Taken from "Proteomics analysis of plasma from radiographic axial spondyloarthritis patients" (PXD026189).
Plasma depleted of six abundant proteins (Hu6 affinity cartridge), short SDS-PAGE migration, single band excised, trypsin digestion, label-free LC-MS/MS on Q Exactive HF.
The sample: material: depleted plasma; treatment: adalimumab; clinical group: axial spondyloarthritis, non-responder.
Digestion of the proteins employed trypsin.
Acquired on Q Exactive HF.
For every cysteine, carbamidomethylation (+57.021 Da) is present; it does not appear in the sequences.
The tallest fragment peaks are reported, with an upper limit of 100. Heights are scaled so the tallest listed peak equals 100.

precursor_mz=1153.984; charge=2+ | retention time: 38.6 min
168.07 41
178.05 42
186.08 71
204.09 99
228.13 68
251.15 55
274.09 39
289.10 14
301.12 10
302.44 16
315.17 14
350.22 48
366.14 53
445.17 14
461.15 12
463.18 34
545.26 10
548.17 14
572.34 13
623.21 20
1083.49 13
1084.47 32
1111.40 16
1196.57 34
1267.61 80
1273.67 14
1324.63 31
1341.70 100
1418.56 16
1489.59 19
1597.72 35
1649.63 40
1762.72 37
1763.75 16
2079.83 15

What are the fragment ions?
| m/z | ion |
|---|---|
| 228.13 | b2 |
| 251.15 | internal HL |
| 289.10 | internal CQ |
| 301.12 | internal QGD |
| 315.17 | b3 |
| 445.17 | y5-H2O |
| 461.15 | internal CQGD |
| 463.18 | y5 |
| 545.26 | b5 |
| 623.21 | y6 |
| 1083.49 | b10 |
| 1111.40 | y12 |
| 1196.57 | b11 |
| 1267.61 | b12 |
| 1324.63 | b13 |
| 1418.56 | y15 |
| 1489.59 | y16 |
| 1597.72 | b16 |
| 1649.63 | y17 |
| 1762.72 | y18 |
| 2079.83 | y21 |

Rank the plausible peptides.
{"VQSTELCAGHLAGGTDSCQGDSG": 0.99}

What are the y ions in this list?
y5, y6, y12, y15, y16, y17, y18 and y21.

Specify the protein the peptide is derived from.
Plasminogen (PLG, P00747), residues 739 to 761.

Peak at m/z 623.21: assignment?
m/z 623.21 is due to y6, that is, the last 6 residues (CQGDSG), charge 1+.

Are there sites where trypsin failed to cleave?
No missed cleavages.